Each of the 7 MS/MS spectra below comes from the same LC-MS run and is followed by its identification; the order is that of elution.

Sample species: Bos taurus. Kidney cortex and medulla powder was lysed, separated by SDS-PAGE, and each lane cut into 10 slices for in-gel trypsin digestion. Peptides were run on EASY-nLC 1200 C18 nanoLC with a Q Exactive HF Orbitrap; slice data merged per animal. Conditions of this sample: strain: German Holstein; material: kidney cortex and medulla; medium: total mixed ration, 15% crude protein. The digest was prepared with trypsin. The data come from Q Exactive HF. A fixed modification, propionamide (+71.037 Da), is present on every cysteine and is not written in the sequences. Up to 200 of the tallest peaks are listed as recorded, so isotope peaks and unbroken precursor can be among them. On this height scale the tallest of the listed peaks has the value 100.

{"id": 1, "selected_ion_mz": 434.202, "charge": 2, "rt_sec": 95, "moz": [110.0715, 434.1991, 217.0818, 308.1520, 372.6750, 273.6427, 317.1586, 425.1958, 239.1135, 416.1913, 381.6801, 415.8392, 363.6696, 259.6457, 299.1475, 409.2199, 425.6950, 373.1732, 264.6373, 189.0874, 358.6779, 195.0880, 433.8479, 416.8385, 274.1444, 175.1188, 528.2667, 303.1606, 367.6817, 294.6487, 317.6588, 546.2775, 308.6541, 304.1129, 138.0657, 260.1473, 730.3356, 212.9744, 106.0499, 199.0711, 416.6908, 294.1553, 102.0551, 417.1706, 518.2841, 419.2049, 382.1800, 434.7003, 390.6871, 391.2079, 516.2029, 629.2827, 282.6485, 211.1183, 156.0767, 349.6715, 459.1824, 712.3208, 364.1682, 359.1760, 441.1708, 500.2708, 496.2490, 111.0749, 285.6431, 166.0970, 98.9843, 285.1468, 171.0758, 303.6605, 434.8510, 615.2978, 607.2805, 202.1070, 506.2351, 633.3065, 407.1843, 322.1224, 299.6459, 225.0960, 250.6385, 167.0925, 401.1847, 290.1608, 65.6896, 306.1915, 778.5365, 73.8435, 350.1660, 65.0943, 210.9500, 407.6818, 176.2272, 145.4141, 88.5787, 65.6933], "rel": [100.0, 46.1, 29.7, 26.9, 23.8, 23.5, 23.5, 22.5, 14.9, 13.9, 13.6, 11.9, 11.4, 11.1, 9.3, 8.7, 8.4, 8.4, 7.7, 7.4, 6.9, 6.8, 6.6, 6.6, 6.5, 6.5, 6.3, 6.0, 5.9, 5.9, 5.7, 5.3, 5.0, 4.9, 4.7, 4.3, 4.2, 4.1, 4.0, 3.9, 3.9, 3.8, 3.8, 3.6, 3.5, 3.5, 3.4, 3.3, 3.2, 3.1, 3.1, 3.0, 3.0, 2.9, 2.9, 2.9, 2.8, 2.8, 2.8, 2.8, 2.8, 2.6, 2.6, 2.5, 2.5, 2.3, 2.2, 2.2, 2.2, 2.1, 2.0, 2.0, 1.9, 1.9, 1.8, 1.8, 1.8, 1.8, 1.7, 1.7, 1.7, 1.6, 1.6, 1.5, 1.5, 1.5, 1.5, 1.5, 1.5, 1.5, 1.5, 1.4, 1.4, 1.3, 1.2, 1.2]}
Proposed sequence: HTLGHSES (prob. 0.99)
Peak assignments: E immonium 102.0551; y1 106.0499; H immonium 110.0715; H immonium 13C 111.0749; int(GH-CO) 167.0925; int(GH) 195.0880; a2 211.1183; y2-H2O 217.0818; int(HS) 225.0960; b2 239.1135; b5-H2O^2 264.6373; b5^2 273.6427; b5^2 13C 274.1444; y3-H2O 304.1129; b6-H2O^2 308.1520; b6-H2O^2 13C 308.6541; b6^2 317.1586; b6^2 13C 317.6588; y3 322.1224; b7-H2O^2 372.6750; b7-H2O^2 13C 373.1732; b7^2 381.6801; b7^2 13C 382.1800; b4-H2O 391.2079; b4 409.2199; prec-H2O^2 425.1958; prec-H2O^2 13C 425.6950; prec^2 434.1991; prec^2 13C 434.7003; y4-H2O 441.1708; y4 459.1824; y5 516.2029; a5 518.2841; b5-H2O 528.2667; b5 546.2775; b6-H2O 615.2978; y6 629.2827; b6 633.3065; y7-H2O 712.3208; y7 730.3356

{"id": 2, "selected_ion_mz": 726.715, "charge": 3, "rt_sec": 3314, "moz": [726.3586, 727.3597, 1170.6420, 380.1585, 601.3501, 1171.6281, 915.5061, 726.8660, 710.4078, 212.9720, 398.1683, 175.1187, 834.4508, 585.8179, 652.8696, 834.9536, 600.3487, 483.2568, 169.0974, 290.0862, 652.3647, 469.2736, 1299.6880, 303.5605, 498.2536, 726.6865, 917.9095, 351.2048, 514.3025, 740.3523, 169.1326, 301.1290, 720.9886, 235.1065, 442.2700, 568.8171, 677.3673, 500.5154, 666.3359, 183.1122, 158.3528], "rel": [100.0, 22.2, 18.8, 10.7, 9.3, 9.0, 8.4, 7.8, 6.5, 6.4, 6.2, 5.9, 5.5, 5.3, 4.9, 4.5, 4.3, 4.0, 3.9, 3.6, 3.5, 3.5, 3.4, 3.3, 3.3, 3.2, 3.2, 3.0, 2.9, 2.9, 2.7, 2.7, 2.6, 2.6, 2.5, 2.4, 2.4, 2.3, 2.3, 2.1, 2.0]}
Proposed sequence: FSYLPATVEPASPAPAHGLPR (prob. 0.90)
Peak assignments: int(PA) 169.0974; y1 175.1187; b2 235.1065; b3-H2O 380.1585; b3 398.1683; y4 442.2700; int(PATVE) 498.2536; y12^2 585.8179; y17^2 834.4508; y17^2 13C 834.9536; y9 915.5061; y12 1170.6420; y13 1299.6880

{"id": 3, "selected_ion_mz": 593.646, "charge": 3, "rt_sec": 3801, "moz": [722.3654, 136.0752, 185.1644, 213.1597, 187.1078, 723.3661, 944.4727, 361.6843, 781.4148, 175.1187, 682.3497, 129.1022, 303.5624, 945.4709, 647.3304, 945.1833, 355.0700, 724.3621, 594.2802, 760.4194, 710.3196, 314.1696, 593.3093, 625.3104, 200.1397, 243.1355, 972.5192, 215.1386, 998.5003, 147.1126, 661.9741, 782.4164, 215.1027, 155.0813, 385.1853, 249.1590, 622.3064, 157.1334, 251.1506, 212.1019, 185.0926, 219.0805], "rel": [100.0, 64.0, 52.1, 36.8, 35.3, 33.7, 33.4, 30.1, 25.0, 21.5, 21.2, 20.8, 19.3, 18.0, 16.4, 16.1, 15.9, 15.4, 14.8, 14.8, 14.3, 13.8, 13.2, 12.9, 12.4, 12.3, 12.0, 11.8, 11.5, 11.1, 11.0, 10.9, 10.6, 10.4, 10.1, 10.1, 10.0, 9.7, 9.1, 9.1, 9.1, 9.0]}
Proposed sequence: GPREELVYLPCIYR (prob. 0.99)
Peak assignments: Y immonium 136.0752; b2 155.0813; y1 175.1187; int(LV-CO) 185.1644; b4-NH3^2 212.1019; int(LV) 213.1597; int(EL-CO) 215.1386; int(EL) 243.1355; y5^2 361.6843; y4 625.3104; b6 682.3497; y5 722.3654; y5 13C 723.3661; b7 781.4148; b7 13C 782.4164; b8 944.4727; b8 13C 945.4709; y7 998.5003

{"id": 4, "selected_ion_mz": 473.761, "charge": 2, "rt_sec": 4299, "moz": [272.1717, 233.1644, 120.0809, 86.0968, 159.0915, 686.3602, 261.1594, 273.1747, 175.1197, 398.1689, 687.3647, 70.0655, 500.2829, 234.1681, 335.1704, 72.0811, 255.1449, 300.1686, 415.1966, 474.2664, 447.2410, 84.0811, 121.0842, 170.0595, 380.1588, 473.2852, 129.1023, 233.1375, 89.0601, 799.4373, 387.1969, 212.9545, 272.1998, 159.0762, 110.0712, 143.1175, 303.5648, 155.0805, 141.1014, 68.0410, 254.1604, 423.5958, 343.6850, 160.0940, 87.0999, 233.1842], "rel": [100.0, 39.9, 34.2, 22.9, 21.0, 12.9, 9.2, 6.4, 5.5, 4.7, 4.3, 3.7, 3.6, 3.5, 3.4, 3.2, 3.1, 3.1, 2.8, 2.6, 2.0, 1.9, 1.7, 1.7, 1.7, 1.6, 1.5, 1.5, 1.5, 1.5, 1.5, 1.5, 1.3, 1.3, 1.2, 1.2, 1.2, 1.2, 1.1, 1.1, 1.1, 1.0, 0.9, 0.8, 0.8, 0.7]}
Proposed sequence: FLWLDPR (prob. 0.99)
Peak assignments: P immonium 70.0655; L/I immonium 86.0968; L/I immonium 13C 87.0999; F immonium 120.0809; F immonium 13C 121.0842; W immonium 159.0915; W immonium 13C 160.0940; y1 175.1197; a2 233.1644; a2 13C 234.1681; y2-H2O 254.1604; y2-NH3 255.1449; b2 261.1594; y2 272.1717; y2 13C 273.1747; int(LW) 300.1686; y5-NH3^2 335.1704; y5^2 343.6850; y3 387.1969; int(WLD) 415.1966; b3 447.2410; y4 500.2829; y5 686.3602; y5 13C 687.3647; y6 799.4373

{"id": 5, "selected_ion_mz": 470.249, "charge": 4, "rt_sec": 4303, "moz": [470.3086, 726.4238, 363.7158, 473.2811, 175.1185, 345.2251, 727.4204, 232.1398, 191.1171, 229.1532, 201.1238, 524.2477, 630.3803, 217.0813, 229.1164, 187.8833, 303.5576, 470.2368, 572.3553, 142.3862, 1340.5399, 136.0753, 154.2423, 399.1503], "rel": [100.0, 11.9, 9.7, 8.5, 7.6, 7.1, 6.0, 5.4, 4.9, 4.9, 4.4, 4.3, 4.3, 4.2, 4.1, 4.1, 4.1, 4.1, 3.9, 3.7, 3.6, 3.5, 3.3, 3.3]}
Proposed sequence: AFTGFIVEADTPGVQIGR (prob. 0.90)
Peak assignments: y1 175.1185; a2 191.1171; int(VE-CO) 201.1238; int(DT) 217.0813; int(VE) 229.1164; y2 232.1398; y3 345.2251; y7^2 363.7158; y4 473.2811; b5 524.2477; y5 572.3553; y7 726.4238; y7 13C 727.4204

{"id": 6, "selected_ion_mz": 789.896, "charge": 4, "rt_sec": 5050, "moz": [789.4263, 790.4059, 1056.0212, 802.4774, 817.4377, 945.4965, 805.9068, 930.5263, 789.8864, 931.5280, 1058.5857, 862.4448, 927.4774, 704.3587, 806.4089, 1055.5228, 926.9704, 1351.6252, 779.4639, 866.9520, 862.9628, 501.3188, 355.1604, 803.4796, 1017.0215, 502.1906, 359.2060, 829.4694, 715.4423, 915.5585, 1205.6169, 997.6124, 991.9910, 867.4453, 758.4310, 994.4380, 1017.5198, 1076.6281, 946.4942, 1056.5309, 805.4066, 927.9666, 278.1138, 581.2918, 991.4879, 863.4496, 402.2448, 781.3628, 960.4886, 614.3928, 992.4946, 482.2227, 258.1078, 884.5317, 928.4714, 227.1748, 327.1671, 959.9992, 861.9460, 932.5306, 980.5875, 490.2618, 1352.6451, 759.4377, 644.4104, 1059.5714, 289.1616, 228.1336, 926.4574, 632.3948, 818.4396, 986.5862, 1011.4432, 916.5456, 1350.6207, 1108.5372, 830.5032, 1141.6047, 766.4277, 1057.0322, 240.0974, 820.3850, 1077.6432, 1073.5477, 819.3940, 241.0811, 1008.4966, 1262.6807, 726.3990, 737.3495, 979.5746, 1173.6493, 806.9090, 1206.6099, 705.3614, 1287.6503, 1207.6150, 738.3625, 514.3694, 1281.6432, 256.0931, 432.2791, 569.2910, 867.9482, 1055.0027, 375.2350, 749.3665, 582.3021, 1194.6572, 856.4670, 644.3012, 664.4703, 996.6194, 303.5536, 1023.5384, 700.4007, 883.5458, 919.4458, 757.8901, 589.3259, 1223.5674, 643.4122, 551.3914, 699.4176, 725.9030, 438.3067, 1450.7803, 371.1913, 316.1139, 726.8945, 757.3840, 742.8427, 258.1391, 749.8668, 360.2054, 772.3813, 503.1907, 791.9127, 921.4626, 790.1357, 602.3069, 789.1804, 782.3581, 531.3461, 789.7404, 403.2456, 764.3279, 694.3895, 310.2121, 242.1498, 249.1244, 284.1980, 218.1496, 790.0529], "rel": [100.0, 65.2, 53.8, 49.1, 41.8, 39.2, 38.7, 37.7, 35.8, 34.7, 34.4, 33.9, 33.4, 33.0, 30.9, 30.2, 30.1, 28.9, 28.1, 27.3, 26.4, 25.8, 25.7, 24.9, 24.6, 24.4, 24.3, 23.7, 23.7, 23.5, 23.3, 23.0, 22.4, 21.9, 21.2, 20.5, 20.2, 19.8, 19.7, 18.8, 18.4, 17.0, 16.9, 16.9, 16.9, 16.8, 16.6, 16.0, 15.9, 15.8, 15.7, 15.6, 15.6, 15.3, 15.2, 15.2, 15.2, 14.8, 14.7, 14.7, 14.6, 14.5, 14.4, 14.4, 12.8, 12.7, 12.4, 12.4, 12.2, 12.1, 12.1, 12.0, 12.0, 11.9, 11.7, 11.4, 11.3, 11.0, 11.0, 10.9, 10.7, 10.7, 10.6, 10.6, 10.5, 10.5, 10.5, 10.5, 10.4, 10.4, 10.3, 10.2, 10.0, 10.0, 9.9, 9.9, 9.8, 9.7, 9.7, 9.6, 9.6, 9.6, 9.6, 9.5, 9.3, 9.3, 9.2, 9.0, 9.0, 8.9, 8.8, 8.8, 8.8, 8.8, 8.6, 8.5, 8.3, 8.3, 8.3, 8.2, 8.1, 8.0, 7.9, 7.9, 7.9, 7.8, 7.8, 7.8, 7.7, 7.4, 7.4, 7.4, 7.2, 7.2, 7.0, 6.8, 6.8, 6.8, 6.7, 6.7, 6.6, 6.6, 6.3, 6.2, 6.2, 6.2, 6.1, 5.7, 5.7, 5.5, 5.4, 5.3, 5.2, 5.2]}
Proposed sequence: YNLENFMVINSVAFDHADPSIFTVLTAK (prob. 0.90)
Peak assignments: y2 218.1496; b2 278.1138; y4 432.2791; y5 531.3461; y6-H2O 614.3928; y6 632.3948; y14-NH3^2 749.3665; y14-NH3^2 13C 749.8668; y14^2 757.8901; b6-NH3 764.3279; y7 779.4639; b6 781.3628; y16^2 866.9520; y18^2 959.9992; y26^3 960.4886; y9 979.5746; b8-NH3 994.4380; y19-NH3^2 1008.4966; b8 1011.4432; y19^2 1017.0215; y19^2 13C 1017.5198; y20^2 1073.5477; y10 1076.6281; y11-H2O 1173.6493; y12 1262.6807
Likely interfering peptide: KPLVIIAEDVDGEALSTLVLNR [z=3] - y2 289.1616; y3 402.2448; b4 438.3067; b5 551.3914; b6 664.4703; y6 715.4423; y7 802.4774; y8 915.5585; b14 1450.7803

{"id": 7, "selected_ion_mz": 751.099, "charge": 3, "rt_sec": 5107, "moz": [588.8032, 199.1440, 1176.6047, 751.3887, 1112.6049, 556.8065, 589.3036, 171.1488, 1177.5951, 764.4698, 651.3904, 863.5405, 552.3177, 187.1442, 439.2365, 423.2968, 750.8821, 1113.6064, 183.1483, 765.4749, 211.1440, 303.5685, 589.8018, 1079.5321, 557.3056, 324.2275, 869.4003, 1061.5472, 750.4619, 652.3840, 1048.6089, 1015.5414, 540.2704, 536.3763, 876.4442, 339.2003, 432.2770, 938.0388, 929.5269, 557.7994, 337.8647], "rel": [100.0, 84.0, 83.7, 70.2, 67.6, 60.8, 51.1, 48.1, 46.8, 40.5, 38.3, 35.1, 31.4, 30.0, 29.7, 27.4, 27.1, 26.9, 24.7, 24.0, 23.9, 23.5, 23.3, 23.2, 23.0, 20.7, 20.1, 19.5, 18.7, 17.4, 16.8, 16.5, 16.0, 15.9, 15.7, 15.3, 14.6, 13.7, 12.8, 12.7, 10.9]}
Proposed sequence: VVLPMPILVLPPIVM(+15.99)SM(+15.99)LEK (prob. 0.90)
Peak assignments: a2 171.1488; int(LP-CO) 183.1483; b2 199.1440; int(LP) 211.1440; int(PIL) 324.2275; int(PILV) 423.2968; int(LPMP) 439.2365; int(PILVL) 536.3763; y9^2 540.2704; int(PMPIL) 552.3177; y10-CH4SO^2 556.8065; y10-CH4SO^2 13C 557.3056; y10^2 588.8032; y10^2 13C 589.3036; y10^2 13C2 589.8018; int(PMPILV) 651.3904; b8 863.5405; y7 869.4003; y9-CH4SO 1015.5414; y9-H2O 1061.5472; y9 1079.5321; y10-CH4SO 1112.6049; y10-CH4SO 13C 1113.6064; y10 1176.6047